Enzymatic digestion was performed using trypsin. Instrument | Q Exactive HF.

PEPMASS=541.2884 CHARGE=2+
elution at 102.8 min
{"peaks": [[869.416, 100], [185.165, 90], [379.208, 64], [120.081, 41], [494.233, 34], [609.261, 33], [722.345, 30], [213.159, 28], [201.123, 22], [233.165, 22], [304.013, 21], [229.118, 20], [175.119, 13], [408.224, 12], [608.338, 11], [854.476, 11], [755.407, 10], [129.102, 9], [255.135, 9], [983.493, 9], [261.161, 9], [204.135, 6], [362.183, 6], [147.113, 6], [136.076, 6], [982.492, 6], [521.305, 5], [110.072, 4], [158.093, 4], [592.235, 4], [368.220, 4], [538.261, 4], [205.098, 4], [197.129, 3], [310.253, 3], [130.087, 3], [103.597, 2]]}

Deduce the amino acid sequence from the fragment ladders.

Precursor: m/z 541.2884; charge: 2+; neutral mass: 1080.562 Da.

The y-ion series, read from the C-terminus, with a start of 19.018 (water plus a proton):
y1 175.119: +156.101 = R
y3 379.208: +204.089 = maybe F + G; order not shown
y4 494.233: +115.025 = D
y5 609.261: +115.028 = D
y6 722.345: +113.084 = L/I
y7 869.416: +147.071 = F
y8 982.492: +113.076 = L/I
Interval from the last y ion to the full peptide (MH+): 99.08 = V

Combined: VLFLDD<204.089>R. These steps give only the mass of each gap. L = Leu or Ile.

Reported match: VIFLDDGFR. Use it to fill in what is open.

The gap of 204.089 is GF, calculated 204.090.
The whole peptide comes to 1080.560 Da, against 1080.562 measured.

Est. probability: 99%
Peak annotations:
869.416: y7+
185.165: a2+
379.208: y3+
120.081: immonium F
494.233: y4+
609.261: y5+
722.345: y6+
213.159: b2+
201.123: int. LD-CO
233.165: int. IF-CO
229.118: int. LD
175.119: y1+
261.161: int. IF
362.183: y3-NH3+
982.492: y8+
158.093: y1-NH3+
592.235: y5-NH3+
205.098: int. GF